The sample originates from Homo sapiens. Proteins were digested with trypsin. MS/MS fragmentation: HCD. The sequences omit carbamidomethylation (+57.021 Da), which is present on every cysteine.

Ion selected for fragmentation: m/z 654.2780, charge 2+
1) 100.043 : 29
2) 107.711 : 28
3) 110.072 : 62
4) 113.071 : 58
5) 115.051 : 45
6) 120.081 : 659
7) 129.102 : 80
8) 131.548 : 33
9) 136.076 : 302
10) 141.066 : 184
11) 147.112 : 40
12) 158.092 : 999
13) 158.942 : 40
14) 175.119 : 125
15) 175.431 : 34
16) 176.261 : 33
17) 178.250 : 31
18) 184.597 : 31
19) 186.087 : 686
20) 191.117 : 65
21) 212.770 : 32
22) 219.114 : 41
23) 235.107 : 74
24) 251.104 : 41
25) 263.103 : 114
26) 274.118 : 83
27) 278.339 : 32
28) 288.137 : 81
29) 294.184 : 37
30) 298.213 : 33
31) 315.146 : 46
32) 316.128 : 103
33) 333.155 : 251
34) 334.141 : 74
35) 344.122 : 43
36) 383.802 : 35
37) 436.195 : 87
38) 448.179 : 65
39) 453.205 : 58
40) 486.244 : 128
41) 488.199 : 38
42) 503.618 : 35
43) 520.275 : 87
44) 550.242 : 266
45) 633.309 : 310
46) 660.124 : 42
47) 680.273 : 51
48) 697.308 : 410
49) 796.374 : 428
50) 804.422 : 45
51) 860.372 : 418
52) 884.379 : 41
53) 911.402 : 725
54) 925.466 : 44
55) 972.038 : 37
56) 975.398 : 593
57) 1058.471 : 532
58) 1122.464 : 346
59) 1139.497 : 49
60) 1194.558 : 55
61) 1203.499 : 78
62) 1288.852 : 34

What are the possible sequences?
NAFDYFNNM(ox)R 99%

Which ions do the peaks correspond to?
immonium F (120.081); immonium Y (136.076); a2 (158.092); y1 (175.119); b2 (186.087); internal AF-CO (191.117); internal AF (219.114); internal FD-CO (235.107); internal FD (263.103); b3-H2O (315.146); b3-NH3 (316.128); b3 (333.155); internal AFD (334.141); y3 (436.195); b4 (448.179); y4-CH4SO (486.244); y7²⁺ (488.199); y4 (550.242); y5-CH4SO (633.309); y5 (697.308); y6-CH4SO (796.374); y6 (860.372); y7-CH4SO (911.402); y7 (975.398); y8-CH4SO (1058.471); y8 (1122.464)